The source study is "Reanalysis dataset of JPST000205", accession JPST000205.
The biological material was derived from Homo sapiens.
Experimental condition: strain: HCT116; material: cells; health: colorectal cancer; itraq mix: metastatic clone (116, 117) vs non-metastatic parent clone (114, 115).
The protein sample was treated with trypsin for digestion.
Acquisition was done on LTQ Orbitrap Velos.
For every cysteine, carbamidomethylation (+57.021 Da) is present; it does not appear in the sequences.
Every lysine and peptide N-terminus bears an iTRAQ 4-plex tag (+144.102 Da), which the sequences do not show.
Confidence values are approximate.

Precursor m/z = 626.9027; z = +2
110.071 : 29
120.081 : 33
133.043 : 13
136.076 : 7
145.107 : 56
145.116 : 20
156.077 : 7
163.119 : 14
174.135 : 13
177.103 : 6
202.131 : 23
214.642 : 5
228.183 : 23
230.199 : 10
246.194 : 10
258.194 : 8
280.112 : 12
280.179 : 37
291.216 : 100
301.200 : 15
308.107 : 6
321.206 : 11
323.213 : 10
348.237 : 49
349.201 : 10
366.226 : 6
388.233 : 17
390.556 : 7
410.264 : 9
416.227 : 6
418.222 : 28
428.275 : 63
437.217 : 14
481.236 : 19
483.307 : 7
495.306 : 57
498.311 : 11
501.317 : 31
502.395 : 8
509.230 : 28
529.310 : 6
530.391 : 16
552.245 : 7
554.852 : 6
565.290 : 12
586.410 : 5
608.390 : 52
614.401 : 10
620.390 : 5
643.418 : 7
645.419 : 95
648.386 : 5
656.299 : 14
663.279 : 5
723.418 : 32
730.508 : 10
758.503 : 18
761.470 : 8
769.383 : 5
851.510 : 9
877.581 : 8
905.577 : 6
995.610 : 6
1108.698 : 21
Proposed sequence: LKDLFGK
Confidence: 99%
Elemental formula: C51[13C]9H101N12[15N]3O13
Error: -0.6 ppm
Bond coverage: 6 of 6
Stretches of unproven order: none
What each peak is:
120.081: F immonium
145.107: cleaved tag
230.199: a1
258.194: b1
291.216: y1
348.237: y2
388.233: int. KD
495.306: y3
498.311: y6++
501.317: int. KDL
502.395: a2
530.391: b2
608.390: y4
645.419: b3
648.386: int. KDLF
723.418: y5
730.508: a4
758.503: b4
877.581: a5
905.577: b5
995.610: y6